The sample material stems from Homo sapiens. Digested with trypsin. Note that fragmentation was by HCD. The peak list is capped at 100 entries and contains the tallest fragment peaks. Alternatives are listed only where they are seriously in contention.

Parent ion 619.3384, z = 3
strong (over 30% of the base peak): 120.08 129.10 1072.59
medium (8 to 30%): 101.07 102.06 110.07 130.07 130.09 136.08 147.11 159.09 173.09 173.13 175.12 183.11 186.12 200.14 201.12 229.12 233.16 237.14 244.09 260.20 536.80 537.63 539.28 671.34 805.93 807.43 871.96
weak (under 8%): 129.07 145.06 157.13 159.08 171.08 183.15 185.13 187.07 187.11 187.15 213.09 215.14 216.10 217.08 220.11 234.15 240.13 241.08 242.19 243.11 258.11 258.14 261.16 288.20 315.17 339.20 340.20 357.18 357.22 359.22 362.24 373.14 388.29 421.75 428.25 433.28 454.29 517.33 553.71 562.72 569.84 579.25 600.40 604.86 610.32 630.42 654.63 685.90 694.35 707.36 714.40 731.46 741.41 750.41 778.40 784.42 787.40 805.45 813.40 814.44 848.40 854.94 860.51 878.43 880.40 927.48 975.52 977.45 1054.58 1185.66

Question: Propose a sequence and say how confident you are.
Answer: IDQEGKIPDETLEKLK [very strong]

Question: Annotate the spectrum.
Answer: 147.11 is y1 +K, 260.20 is y2 +L, 388.29 is y3 +K, 517.33 is y4 +E, 630.42 is y5 +L, 731.46 is y6 +T, 860.51 is y7 +E, 1072.59 is y9 +PD, 536.80 is y9^2+, 1185.66 is y10 +I, 685.90 is y12^2+ +GK, 750.41 is y13^2+ +E, 814.44 is y14^2+ +Q, 871.96 is y15^2+ +D, 229.12 is b2 +ID, 357.18 is b3 +Q, 671.34 is b6 +EGK, 784.42 is b7 +I, 129.10 is y1-18, 130.09 is y1-17, 242.19 is y2-18, 421.75 is y7-18^2+, 1054.58 is y9-18, 741.41 is y13-18^2+, 805.45 is y14-18^2+, 805.93 is y14-17^2+, 201.12 is a2, 315.17 is internal EGK, 373.14 is internal DQE, 428.25 is internal EGKI, 101.07 is Imm-Q, 102.06 is Imm-E

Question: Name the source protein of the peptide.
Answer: Complex I assembly factor ACAD9, mitochondrial (ACAD9, Q9H845), residues 87 to 102.